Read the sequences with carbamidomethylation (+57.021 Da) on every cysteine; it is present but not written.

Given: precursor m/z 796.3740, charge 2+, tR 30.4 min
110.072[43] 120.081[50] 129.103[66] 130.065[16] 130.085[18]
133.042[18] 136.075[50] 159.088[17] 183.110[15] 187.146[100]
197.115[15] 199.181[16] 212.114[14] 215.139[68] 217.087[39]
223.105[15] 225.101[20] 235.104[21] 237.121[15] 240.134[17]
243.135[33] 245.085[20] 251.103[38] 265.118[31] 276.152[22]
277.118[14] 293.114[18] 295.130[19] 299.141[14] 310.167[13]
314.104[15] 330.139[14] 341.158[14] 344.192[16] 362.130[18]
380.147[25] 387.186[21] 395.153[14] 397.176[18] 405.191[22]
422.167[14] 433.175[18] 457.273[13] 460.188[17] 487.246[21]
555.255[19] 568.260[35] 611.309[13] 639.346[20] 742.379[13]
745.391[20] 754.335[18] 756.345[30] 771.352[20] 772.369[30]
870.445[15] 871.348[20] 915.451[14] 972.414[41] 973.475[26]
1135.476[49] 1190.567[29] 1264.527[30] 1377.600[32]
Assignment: TLLEYTDTSYEEK
Match confidence: very strong, 99%
Mods: none | Molecular formula: C70H106N14O28 | Monoisotopic mass: 1590.7301 Da | Protein match: Glutathione S-transferase (LOC100357148, G1TY06) | Position in protein: 19-31 | Protein's organism: Oryctolagus cuniculus | Precursor neutral mass: 1590.733 Da | Order taken from the database: T1-L2, T6-D7, T8-S9, E12-K13
Assignments: 276.152 y2 | 405.191 y3 | 568.260 y4 | 756.345 y6 | 972.414 y8 | 1135.476 y9 | 1264.527 y10 | 1377.600 y11 | 215.139 b2 | 457.273 b4 | 129.103 y1-H2O | 130.085 y1-NH3 | 387.186 y3-H2O | 187.146 a2 | 380.147 internal-YTD | 136.075 immonium Y

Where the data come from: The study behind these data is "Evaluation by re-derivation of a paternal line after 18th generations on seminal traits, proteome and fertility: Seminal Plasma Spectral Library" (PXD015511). The sample is from Oryctolagus cuniculus. Conditions of this sample: strain: paternal line R; material: seminal plasma; extract: 1D SDS-PAGE gel slices, in-gel trypsin digest. Digestion: trypsin. Instrument | TripleTOF 5600.